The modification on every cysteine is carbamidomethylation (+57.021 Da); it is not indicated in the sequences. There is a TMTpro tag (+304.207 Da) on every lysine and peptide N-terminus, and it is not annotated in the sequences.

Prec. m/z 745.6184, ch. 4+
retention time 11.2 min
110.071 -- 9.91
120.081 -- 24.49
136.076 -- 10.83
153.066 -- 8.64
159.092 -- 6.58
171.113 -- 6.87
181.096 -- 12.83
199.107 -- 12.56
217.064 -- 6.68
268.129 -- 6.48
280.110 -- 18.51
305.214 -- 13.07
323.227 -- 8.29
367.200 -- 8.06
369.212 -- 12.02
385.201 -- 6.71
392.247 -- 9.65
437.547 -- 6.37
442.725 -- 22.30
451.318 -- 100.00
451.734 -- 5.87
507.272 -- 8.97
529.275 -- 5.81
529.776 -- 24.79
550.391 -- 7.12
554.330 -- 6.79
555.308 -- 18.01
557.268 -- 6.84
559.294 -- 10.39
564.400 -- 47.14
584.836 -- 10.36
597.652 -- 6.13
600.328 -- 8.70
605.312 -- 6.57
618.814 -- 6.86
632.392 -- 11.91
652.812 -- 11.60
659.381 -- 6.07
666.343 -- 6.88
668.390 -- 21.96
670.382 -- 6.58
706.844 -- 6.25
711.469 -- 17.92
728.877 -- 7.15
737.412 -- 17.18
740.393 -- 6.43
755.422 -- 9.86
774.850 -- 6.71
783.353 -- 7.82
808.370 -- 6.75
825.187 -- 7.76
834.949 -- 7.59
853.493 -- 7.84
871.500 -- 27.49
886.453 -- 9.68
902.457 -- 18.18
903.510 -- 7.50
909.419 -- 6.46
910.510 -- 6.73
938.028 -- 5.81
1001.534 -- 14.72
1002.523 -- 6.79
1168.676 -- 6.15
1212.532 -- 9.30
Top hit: SYLSM[+15.9949]VGSCCTSASPTVCFLK, 0.99
Elemental formula: C115[13C]14H209N27[15N]4O40S4 | Calculated mass: 2978.4507 Da | Bond coverage: 11 of 20 | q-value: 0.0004 | From protein: Vitamin D-binding protein (GC, P02774) | Measured neutral mass: 2978.444 Da | Stretches of unproven order: G7-S14, P15-V17
What each peak is:
110.071 -- 9.91 unassigned
120.081 -- 24.49 imm F
136.076 -- 10.83 imm Y
153.066 -- 8.64 unassigned
159.092 -- 6.58 unassigned
171.113 -- 6.87 PT-28 internal
181.096 -- 12.83 PT-18 internal
199.107 -- 12.56 PT internal
217.064 -- 6.68 unassigned
268.129 -- 6.48 unassigned
280.110 -- 18.51 unassigned
305.214 -- 13.07 cleaved tag
323.227 -- 8.29 unassigned
367.200 -- 8.06 unassigned
369.212 -- 12.02 unassigned
385.201 -- 6.71 unassigned
392.247 -- 9.65 b1
437.547 -- 6.37 unassigned
442.725 -- 22.30 unassigned
451.318 -- 100.00 y1
451.734 -- 5.87 unassigned
507.272 -- 8.97 unassigned
529.275 -- 5.81 unassigned
529.776 -- 24.79 unassigned
550.391 -- 7.12 unassigned
554.330 -- 6.79 unassigned
555.308 -- 18.01 b2
557.268 -- 6.84 unassigned
559.294 -- 10.39 unassigned
564.400 -- 47.14 y2
584.836 -- 10.36 y7^2
597.652 -- 6.13 unassigned
600.328 -- 8.70 unassigned
605.312 -- 6.57 unassigned
618.814 -- 6.86 unassigned
632.392 -- 11.91 unassigned
652.812 -- 11.60 unassigned
659.381 -- 6.07 unassigned
666.343 -- 6.88 unassigned
668.390 -- 21.96 b3
670.382 -- 6.58 unassigned
706.844 -- 6.25 unassigned
711.469 -- 17.92 y3
728.877 -- 7.15 unassigned
737.412 -- 17.18 b4-18
740.393 -- 6.43 unassigned
755.422 -- 9.86 b4
774.850 -- 6.71 unassigned
783.353 -- 7.82 unassigned
808.370 -- 6.75 unassigned
825.187 -- 7.76 unassigned
834.949 -- 7.59 unassigned
853.493 -- 7.84 y4-18
871.500 -- 27.49 y4
886.453 -- 9.68 unassigned
902.457 -- 18.18 b5
903.510 -- 7.50 unassigned
909.419 -- 6.46 y13-17^2
910.510 -- 6.73 unassigned
938.028 -- 5.81 unassigned
1001.534 -- 14.72 b6
1002.523 -- 6.79 unassigned
1168.676 -- 6.15 y7
1212.532 -- 9.30 unassigned

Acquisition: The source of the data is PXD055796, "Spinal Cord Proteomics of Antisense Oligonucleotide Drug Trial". Origin (species): Homo sapiens. Experimental condition: run type: fraction series; material: spinal cord tissue; extract: high-pH reversed-phase peptide fraction; fraction: 23. The protease here was trypsin. The instrument was Orbitrap Astral, and the fragmentation method was HCD.